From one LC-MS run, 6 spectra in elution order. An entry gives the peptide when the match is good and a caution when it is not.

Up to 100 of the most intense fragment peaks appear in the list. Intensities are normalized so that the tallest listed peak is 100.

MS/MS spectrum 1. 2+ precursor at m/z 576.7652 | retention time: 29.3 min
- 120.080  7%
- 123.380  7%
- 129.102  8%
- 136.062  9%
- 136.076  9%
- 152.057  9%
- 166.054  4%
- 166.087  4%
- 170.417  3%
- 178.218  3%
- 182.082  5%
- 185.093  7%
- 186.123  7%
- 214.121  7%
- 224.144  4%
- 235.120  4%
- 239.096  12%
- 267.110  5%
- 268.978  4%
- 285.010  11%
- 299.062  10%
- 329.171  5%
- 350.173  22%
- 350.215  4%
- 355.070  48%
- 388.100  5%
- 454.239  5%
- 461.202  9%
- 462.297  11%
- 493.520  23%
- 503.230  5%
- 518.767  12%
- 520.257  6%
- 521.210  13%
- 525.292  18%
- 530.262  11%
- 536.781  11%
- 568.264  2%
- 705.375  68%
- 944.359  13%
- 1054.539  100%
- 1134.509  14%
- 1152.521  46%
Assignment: no confident match

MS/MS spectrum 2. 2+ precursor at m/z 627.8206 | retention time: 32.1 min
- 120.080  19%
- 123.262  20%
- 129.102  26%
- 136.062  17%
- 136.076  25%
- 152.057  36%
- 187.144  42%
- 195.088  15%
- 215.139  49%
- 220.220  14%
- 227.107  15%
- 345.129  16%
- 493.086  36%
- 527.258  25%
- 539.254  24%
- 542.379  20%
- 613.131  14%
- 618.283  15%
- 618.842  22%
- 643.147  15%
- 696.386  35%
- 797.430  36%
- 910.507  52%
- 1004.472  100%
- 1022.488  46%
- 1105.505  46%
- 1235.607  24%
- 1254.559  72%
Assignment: not identified

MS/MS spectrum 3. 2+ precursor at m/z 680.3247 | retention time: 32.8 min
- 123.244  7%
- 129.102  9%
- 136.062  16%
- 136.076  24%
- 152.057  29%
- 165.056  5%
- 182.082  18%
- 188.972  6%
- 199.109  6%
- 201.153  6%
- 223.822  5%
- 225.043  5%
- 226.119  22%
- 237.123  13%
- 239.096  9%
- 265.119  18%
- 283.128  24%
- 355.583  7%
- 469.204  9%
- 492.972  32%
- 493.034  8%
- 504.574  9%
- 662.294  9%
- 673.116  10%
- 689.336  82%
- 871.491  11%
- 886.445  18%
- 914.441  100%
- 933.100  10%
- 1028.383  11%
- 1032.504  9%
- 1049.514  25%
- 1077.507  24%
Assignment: RPYTGNPQYTY (confidence 90%)
Fragment ions:
136.076,imm. Y
182.082,y(1)
226.119,internal PQ
265.119,y(2)-H2O
283.128,y(2)
689.336,b(6)
886.445,a(8)
914.441,b(8)
1049.514,a(9)
1077.507,b(9)

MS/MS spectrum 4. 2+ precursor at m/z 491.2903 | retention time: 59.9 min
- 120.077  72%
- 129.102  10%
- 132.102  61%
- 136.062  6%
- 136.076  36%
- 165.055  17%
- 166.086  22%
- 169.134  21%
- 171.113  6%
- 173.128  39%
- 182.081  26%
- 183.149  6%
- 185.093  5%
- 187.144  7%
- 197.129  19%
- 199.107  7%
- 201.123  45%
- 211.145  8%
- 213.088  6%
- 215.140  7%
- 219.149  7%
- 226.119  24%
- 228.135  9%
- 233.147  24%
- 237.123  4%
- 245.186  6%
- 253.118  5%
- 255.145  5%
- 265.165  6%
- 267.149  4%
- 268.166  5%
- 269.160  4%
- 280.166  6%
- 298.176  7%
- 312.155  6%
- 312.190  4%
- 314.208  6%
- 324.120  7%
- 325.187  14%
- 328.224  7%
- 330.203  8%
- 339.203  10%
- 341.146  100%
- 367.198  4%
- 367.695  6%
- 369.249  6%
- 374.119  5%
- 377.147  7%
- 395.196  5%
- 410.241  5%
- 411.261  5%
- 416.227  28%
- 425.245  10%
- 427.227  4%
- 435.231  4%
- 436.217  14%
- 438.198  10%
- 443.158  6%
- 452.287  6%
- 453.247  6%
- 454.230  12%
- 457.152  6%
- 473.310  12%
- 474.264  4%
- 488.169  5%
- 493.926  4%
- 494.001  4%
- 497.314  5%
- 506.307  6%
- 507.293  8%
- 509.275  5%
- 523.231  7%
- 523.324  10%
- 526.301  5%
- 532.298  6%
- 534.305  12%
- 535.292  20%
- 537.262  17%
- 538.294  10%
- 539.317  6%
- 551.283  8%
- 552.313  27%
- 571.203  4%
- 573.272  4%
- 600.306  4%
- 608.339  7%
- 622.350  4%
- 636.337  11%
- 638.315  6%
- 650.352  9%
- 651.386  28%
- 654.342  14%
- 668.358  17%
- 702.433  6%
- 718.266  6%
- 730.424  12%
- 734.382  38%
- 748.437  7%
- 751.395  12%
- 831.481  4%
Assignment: TVIPQDPVL (confidence 95%)
Fragment ions:
132.102,y(1)
173.128,a(2)
201.123,b(2)
312.155,internal DPV
314.208,b(3)
328.224,y(3)
339.203,internal IPQ
341.146,internal PQD
411.261,b(4)
425.245,y(4)-H2O
438.198,internal PQDP
454.230,internal IPQD
539.317,b(5)
636.337,b(6)-H2O
650.352,y(6)-H2O
654.342,b(6)
668.358,y(6)
751.395,b(7)
Likely co-fragmented peptide: QPVQVPVTL, 2+, precursor 490.80. Ions: b(2) 226.119, b(3) 325.187, b(4) 453.247, b(5) 552.313, b(7) 748.437

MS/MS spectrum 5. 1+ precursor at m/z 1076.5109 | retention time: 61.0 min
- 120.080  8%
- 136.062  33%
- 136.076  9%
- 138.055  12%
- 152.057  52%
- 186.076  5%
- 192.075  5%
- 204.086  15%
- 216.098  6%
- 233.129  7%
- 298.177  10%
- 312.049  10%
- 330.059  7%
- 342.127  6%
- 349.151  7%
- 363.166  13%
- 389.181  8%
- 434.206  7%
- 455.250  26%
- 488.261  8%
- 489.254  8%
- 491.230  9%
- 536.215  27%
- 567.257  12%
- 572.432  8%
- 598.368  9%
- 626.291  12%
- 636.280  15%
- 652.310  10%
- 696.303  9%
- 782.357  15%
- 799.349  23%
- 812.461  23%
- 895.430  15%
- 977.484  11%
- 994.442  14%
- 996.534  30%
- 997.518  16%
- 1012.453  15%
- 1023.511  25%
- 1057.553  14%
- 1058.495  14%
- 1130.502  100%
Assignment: SQFAGYQLY (confidence 90%)
Fragment ions:
120.080,imm. F
136.076,imm. Y
216.098,b(2)
363.166,b(3)
434.206,b(4)
491.230,b(5)
626.291,y(5)-NH3
636.280,b(6)-H2O
782.357,b(7)
895.430,b(8)
1058.495,precursor-H2O

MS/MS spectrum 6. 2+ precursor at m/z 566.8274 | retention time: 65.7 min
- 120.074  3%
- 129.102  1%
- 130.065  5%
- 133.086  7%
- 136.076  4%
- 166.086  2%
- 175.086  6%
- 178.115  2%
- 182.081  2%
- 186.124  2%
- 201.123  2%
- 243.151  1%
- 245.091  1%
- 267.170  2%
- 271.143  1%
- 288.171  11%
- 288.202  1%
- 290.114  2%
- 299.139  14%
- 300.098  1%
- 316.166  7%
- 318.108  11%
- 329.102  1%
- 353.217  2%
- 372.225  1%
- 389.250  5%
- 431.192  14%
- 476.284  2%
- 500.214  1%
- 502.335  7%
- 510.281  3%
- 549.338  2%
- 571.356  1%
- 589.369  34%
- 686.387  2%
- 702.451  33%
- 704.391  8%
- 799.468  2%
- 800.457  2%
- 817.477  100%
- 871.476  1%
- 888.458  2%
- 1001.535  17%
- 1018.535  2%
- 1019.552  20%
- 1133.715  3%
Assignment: no reliable match

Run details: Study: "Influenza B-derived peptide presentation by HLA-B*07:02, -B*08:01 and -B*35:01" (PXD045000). In terms of species, the sample is from Homo sapiens. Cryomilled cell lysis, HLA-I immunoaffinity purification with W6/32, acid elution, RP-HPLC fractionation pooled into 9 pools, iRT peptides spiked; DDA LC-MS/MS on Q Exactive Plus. Sample conditions: strain: C1R.B*35:01; material: B-lymphoblastoid cells; genotype: transfected with HLA-B*35:01; treatment: uninfected; extract: HLA class I peptides immunopurified with W6/32 antibody; fraction: pool 1. Enzyme: none (no digestion step).